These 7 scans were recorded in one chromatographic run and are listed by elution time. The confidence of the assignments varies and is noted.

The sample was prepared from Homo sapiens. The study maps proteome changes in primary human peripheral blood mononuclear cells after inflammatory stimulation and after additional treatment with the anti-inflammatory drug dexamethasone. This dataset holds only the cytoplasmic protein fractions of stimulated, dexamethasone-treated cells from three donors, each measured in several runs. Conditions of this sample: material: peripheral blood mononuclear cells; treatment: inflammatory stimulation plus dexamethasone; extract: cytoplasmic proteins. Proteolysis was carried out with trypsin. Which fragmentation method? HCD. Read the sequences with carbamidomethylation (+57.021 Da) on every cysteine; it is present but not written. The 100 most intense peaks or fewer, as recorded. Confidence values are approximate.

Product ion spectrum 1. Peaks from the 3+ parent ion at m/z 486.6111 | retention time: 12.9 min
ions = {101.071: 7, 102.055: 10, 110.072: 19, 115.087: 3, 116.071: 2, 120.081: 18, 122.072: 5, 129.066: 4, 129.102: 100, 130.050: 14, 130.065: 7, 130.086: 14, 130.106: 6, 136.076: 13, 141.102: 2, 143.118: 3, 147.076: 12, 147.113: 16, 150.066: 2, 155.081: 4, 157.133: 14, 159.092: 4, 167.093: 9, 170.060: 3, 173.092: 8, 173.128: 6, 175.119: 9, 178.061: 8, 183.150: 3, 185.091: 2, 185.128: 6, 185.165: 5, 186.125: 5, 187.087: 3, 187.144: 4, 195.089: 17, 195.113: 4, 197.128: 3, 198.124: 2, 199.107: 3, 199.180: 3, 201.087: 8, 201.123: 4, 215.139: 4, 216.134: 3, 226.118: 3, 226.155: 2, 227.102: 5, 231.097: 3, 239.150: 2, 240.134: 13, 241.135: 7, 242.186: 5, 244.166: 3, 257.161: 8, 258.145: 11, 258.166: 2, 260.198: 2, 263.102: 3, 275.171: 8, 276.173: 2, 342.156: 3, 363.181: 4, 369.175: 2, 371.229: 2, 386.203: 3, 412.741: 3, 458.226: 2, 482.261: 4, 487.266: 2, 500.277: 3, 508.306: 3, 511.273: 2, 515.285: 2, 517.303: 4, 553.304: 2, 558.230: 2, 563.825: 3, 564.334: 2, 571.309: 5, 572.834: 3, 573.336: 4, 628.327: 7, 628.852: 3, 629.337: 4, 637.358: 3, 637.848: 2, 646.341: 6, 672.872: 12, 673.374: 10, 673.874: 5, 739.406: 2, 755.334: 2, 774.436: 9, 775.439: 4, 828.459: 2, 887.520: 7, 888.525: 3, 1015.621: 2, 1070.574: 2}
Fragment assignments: 129.102 y1-H2O, 147.113 y1, 157.133 a2, 130.086 y1-NH3, 672.872 y11²⁺, 258.145 y2-NH3, 673.374 y11²⁺ iso1, 102.055 imm. E, 774.436 y6, 257.161 y2-H2O, 275.171 y2, 101.071 imm. Q, 628.327 y5-H2O, 887.520 y7, 185.128 b2, 646.341 y5, 571.309 b5, 673.874 y11²⁺ iso2, 517.303 y4, 775.439 y6 iso1, 573.336 y9²⁺ iso1, 386.203 y3-H2O, 572.834 y9²⁺, 563.825 y9-H2O²⁺, 500.277 y4-NH3, 637.358 y10²⁺, 888.525 y7 iso1, 508.306 y8²⁺, 458.226 AEEK internal, 276.173 y2 iso1, 553.304 b5-H2O, 371.229 EKI internal, 258.166 y2-H2O iso1, 1015.621 y8
Proposed sequence: IAEEKIKELEQK (0.99)
Protein match: Prefoldin subunit 1 (PFDN1, O60925)
Order not fixed by the main ion series: L9-E10

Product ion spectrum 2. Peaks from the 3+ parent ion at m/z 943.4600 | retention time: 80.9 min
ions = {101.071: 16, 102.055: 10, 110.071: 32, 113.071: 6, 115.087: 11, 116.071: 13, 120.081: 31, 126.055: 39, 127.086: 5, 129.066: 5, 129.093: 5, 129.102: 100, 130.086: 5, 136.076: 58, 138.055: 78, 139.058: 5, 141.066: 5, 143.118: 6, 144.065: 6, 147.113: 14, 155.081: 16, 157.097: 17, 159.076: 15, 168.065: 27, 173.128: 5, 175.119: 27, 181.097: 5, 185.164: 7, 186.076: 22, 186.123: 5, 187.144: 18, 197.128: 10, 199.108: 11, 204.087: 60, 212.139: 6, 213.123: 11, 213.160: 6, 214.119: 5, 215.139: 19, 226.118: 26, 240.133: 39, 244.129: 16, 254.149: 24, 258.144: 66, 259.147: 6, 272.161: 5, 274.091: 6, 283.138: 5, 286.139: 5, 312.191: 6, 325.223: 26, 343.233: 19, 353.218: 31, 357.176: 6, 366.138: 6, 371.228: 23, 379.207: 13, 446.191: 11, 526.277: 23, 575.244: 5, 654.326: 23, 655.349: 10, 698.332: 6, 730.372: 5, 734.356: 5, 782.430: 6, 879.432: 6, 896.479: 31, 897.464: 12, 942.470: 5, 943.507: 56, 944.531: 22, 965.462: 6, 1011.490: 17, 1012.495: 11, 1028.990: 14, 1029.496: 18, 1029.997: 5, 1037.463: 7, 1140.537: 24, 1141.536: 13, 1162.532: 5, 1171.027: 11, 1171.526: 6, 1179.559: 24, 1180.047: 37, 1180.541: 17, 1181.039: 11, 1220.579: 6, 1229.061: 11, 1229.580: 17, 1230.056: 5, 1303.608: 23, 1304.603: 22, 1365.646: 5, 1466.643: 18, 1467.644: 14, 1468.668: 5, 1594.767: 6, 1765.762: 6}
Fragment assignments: 129.102 a2, 258.144 b3, 136.076 imm. Y, 240.133 b3-H2O, 896.479 y7, 120.081 imm. F, 353.218 b4-H2O, 175.119 y1, 254.149 GTL-H2O internal, 1179.559 y19²⁺, 1140.537 y9, 1303.608 y10, 654.326 y5, 371.228 b4, 526.277 y4, 1304.603 y10 iso1, 343.233 a4, 215.139 TL internal, 187.144 TL-CO internal, 1029.496 y16²⁺ iso1, 1466.643 y11, 1011.490 y8, 157.097 b2, 101.071 imm. Q, 244.129 DK internal, 159.076 GT internal, 1028.990 y16²⁺, 1467.644 y11 iso1, 1141.536 y9 iso1, 379.207 y3, 1229.061 y20²⁺, 1171.027 y19-NH3²⁺, 1012.495 y8 iso1, 197.128 TL-H2O internal, 102.055 imm. E, 185.164 LV-CO internal, 259.147 b3 iso1, 213.160 LV internal, 1594.767 y12, 879.432 y7-NH3, 782.430 y6, 1220.579 y20-NH3²⁺, 1171.526 y19-NH3²⁺ iso1, 272.161 GTL internal, 1029.997 y16²⁺ iso2, 286.139 VGE internal, 141.066 GT-H2O internal
Proposed sequence: VGTLVGEDKYGNKYYEDNKQFFGR isolated at M+1 (0.90)
Protein match: NADH dehydrogenase [ubiquinone] 1 alpha subcomplex subunit 12 (NDUFA12, Q9UI09)
Order not fixed by the main ion series: V1-G2, G6-D8, K9-N12, F22-G23

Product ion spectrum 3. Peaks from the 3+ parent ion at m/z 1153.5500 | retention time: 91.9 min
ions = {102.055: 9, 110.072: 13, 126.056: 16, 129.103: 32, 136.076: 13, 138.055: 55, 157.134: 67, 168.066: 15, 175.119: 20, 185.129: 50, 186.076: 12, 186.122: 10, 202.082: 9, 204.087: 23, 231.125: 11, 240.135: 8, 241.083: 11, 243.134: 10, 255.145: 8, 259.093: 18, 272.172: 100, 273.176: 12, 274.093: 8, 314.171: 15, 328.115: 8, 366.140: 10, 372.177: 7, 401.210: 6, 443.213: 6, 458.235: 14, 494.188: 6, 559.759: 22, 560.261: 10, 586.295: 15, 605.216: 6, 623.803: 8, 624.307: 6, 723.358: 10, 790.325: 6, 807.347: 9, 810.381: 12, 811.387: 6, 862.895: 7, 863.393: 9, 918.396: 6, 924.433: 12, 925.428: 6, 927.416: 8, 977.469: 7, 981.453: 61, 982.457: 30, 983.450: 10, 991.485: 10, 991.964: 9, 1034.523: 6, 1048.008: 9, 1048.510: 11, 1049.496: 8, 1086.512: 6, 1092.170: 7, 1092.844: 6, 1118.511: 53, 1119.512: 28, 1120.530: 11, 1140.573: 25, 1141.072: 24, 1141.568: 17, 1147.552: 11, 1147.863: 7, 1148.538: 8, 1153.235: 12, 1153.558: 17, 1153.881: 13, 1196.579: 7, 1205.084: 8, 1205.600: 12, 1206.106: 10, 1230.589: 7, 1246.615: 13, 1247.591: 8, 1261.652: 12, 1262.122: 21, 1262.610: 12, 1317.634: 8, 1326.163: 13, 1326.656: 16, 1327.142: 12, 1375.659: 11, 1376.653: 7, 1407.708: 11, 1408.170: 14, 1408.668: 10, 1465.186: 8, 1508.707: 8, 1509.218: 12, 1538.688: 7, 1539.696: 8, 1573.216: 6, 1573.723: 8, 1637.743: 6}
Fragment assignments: 272.172 y2, 157.134 a2, 981.453 y9, 1118.511 y10, 185.129 b2, 982.457 y9 iso1, 1119.512 y10 iso1, 1140.573 y19²⁺, 1141.072 y19²⁺ iso1, 559.759 y10²⁺, 175.119 y1, 259.093 EE internal, 1141.568 y19²⁺ iso2, 1326.656 y22²⁺ iso1, 586.295 y5, 314.171 b3, 458.235 y4, 1326.163 y22²⁺, 1246.615 y11, 110.072 imm. H, 136.076 imm. Y, 924.433 y8, 1261.652 y21²⁺, 810.381 y7, 273.176 y2 iso1, 241.083 EE-H2O internal, 1375.659 y12, 1147.552 p-NH3³⁺, 1407.708 y23²⁺, 1048.510 y17²⁺ iso1, 560.261 y10²⁺ iso1, 991.485 y16²⁺, 723.358 y6, 243.134 LE internal, 1048.008 y17²⁺, 863.393 y14²⁺ iso1, 807.347 b7, 202.082 SN internal, 102.055 imm. E, 1205.084 y20²⁺, 623.803 y11²⁺, 1539.696 y13 iso1, 255.145 y2-NH3, 1317.634 y22-NH3²⁺, 927.416 y15²⁺, 1049.496 b9, 1196.579 y20-NH3²⁺, 862.895 y14²⁺, 1376.653 y12 iso1, 1230.589 b20-NH3²⁺, 372.177 LEE internal, 1538.688 y13, 443.213 b4, 790.325 b7-NH3, 401.210 y3, 811.387 y7 iso1, 494.188 ESNY internal, 624.307 y11²⁺ iso1, 918.396 b8-H2O
Proposed sequence: ALEESNYELEGKIKEWYEKHGNSHQGEPR isolated at M+1 (0.90)
Protein match: Keratin, type I cytoskeletal 10 (KRT10, P13645)
Order not fixed by the main ion series: A1-L2, S5-N6, G11-K12

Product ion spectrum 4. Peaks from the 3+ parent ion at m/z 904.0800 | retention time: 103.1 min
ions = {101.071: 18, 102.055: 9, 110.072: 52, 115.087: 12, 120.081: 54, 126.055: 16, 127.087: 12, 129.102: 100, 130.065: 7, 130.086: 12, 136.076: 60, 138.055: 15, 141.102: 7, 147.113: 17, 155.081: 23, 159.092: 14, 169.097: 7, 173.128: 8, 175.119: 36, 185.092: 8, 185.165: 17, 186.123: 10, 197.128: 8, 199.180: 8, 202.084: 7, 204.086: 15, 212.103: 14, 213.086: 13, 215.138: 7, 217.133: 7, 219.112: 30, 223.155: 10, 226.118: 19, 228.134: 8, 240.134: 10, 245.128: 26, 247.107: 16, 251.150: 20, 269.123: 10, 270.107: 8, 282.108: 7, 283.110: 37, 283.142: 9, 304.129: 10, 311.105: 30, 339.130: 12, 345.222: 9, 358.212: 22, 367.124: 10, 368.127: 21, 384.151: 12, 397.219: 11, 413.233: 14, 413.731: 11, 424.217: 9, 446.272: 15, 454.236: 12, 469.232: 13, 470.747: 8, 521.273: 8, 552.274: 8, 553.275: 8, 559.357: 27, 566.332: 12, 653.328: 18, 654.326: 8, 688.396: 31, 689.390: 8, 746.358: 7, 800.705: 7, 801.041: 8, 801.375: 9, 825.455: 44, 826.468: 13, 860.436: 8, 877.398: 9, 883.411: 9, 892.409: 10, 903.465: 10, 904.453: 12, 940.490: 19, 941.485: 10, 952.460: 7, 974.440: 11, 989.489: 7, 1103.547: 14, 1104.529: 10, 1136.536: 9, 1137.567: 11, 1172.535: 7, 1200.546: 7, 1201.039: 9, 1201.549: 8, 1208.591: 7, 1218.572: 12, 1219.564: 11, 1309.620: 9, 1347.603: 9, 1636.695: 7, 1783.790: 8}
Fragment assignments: 136.076 imm. Y, 120.081 imm. F, 110.072 imm. H, 825.455 y7, 283.110 a2, 175.119 y1, 688.396 y6, 311.105 b2, 559.357 y5, 368.127 b3, 940.490 y8, 247.107 b2-CH4SO, 446.272 y4, 413.233 y7²⁺, 1103.547 y9, 212.103 GPG internal, 1218.572 y10, 413.731 y7²⁺ iso1, 397.219 PGGGK internal, 304.129 b3-CH4SO, 892.409 y15²⁺, 269.123 GPGG internal, 345.222 y3, 1201.039 y22²⁺ iso1, 1347.603 y11, 883.411 y15-H2O²⁺, 801.375 y22³⁺ iso2, 102.055 imm. E, 552.274 y9²⁺, 1783.790 y15, 470.747 y8²⁺, 801.041 y22³⁺ iso1, 1201.549 y22²⁺ iso2, 1200.546 y22²⁺, 800.705 y22³⁺
Proposed sequence: M[Oxidation]YGPGGGKYFSTTEDYDHEITGLR (0.90)
Protein match: Pancreatic adenocarcinoma up-regulated factor (ZG16B, Q96DA0)
Order not fixed by the main ion series: M1-Y2, P4-Y9, F10-T13, G22-L23

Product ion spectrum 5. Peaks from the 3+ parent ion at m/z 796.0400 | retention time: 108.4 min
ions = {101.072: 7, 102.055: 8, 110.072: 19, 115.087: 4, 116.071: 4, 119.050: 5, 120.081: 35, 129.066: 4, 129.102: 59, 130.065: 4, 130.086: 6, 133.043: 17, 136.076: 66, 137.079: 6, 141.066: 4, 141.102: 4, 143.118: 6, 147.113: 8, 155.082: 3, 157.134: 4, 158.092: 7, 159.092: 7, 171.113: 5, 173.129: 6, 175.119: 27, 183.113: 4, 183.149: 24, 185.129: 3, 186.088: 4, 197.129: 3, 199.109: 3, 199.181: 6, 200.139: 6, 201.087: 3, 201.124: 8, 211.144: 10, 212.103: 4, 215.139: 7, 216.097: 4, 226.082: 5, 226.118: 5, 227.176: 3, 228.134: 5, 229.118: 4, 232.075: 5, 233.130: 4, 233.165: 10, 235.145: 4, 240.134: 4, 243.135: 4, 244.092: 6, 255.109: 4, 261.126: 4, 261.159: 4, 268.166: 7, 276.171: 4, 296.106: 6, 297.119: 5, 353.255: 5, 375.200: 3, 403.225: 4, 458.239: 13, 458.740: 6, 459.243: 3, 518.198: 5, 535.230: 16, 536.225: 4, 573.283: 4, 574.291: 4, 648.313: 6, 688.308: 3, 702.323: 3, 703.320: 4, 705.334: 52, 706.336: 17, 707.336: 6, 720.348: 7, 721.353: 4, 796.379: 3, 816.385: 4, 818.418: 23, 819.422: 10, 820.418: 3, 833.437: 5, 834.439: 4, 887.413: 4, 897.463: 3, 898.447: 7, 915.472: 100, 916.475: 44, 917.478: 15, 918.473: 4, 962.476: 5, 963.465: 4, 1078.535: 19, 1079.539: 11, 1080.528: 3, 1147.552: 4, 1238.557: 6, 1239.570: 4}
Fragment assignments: 915.472 y8, 136.076 imm. Y, 705.334 y6, 916.475 y8 iso1, 120.081 imm. F, 175.119 y1, 183.149 PL-CO internal, 818.418 y7, 1078.535 y9, 706.336 y6 iso1, 133.043 imm. C(cam), 535.230 y4, 917.478 y8 iso2, 458.239 y8²⁺, 1079.539 y9 iso1, 819.422 y7 iso1, 211.144 PL internal, 233.165 a2, 102.055 imm. E, 898.447 y8-NH3, 158.092 y1-NH3, 215.139 IE-CO internal, 268.166 PLG internal, 720.348 b6, 1238.557 y10, 143.118 LG-CO internal, 648.313 y5, 200.139 NI-CO internal, 458.740 y8²⁺ iso1, 707.336 y6 iso2, 137.079 imm. Y iso1, 244.092 EN internal, 226.082 EN-H2O internal, 228.134 NI internal, 518.198 y4-NH3, 833.437 b7, 171.113 LG internal, 962.476 b8, 232.075 AC internal, 1239.570 y10 iso1, 261.159 b2, 703.320 b6-NH3, 186.088 NA internal, 834.439 b7 iso1, 276.171 FK internal, 1147.552 b10, 721.353 b6 iso1, 216.097 EN-CO internal, 243.135 IE internal, 820.418 y7 iso2, 897.463 y8-H2O, 375.200 y3, 459.243 y8²⁺ iso2, 201.087 AE internal, 688.308 y6-NH3
Proposed sequence: IFKGCNIENACYPLGICAER isolated at M+1 (0.45); alternatively IFKGCNIEN[Deamidated]ACYPLGICAER (0.45)
Protein match: Cytidine deaminase (CDA, P32320)

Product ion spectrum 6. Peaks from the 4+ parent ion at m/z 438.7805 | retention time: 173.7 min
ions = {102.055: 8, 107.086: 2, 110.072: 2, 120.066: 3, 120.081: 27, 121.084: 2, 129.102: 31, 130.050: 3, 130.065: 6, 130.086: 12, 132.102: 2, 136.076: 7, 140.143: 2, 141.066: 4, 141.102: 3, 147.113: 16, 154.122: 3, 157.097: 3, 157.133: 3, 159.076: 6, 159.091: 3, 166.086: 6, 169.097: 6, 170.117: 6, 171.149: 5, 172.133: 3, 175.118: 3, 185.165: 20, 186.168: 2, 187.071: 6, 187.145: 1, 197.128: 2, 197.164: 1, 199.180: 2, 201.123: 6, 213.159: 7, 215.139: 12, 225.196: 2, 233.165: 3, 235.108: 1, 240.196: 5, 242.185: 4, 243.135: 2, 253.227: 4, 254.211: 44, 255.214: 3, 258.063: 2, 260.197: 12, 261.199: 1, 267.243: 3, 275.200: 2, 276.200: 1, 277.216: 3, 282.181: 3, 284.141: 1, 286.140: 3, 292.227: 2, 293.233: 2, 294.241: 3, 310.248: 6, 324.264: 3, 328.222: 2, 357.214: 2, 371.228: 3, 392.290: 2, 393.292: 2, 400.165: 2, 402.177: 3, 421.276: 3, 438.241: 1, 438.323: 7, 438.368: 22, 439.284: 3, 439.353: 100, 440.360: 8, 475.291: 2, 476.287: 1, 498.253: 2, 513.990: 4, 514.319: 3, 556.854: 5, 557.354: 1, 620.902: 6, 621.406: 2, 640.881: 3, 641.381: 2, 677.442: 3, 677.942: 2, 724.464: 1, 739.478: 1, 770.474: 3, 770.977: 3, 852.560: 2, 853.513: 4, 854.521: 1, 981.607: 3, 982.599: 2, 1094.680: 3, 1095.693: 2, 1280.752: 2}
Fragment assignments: 129.102 y1-H2O, 185.165 a2, 147.113 y1, 130.086 y1-NH3, 260.197 y2, 102.055 imm. E, 213.159 b2, 620.902 y10²⁺, 556.854 y9²⁺, 242.185 a3, 513.990 y13³⁺, 514.319 y13³⁺ iso1, 770.474 y13²⁺, 981.607 y8-H2O, 677.442 y11²⁺, 770.977 y13²⁺ iso1, 286.140 VGE internal, 371.228 y3-H2O, 677.942 y11²⁺ iso1, 621.406 y10²⁺ iso1, 357.214 KLD internal, 186.168 a2 iso1, 557.354 y9²⁺ iso1, 261.199 y2 iso1
Proposed sequence: LVGELKLDRLLLELK (0.99)
Protein match: Bactericidal permeability-increasing protein (BPI, P17213)
Order not fixed by the main ion series: L1-V2, G3-E4, L7-E13

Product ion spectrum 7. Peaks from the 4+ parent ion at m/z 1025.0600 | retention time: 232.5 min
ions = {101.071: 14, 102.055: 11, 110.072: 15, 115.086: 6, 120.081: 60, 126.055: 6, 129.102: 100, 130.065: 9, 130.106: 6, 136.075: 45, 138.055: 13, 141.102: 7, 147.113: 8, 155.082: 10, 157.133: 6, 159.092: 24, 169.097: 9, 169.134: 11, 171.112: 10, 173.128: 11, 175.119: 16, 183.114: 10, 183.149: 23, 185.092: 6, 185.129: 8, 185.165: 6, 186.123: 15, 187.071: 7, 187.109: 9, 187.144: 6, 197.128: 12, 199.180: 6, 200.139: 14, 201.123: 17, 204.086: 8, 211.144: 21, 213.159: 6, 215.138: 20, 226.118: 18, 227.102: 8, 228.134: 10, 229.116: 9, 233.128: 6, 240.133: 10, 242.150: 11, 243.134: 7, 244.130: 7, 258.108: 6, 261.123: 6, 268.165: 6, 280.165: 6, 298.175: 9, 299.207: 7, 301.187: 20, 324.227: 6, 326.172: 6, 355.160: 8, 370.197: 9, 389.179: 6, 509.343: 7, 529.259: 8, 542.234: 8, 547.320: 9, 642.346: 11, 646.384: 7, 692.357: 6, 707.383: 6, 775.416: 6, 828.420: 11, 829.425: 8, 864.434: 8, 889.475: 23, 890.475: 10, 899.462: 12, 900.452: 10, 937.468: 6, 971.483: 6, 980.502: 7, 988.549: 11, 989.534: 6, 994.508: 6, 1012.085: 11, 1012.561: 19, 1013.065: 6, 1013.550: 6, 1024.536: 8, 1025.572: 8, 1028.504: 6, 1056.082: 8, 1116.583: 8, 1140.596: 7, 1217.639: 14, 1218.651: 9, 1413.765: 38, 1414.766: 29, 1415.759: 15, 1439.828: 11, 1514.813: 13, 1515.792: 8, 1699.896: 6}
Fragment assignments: 120.081 imm. F, 1413.765 y13, 1414.766 y13 iso1, 159.092 imm. W, 889.475 y8, 211.144 b2-NH3, 1012.561 b9, 175.119 y1, 1415.759 y13 iso2, 186.123 y3-H2O²⁺, 101.071 imm. Q, 1217.639 y11, 1514.813 y14, 899.462 b8, 988.549 y9, 102.055 imm. E, 642.346 b6, 828.420 b7, 1012.085 y19²⁺, 890.475 y8 iso1, 1218.651 y11 iso1, 298.175 LSP internal, 547.320 y5, 829.425 b7 iso1, 529.259 b5, 1116.583 y10, 509.343 PLLGK internal, 646.384 y6, 1140.596 b10, 299.207 LGK internal, 324.227 PLL internal, 280.165 LSP-H2O internal, 707.383 y13²⁺, 1028.504 b18-H2O²⁺, 1699.896 y16, 692.357 b12²⁺, 775.416 y7, 937.468 b16²⁺
Proposed sequence: KVEGDIWALQKDVEDFLSPLLGKTPVTQVNEVTGTLR isolated at M+1 (0.90)
Protein match: Large ribosomal subunit protein mL49 (MRPL49, Q13405)
Order not fixed by the main ion series: K1-D5, K11-D12, V13-F16, L17-S18, P19-L21, G22-K23, P25-V26, T33-L36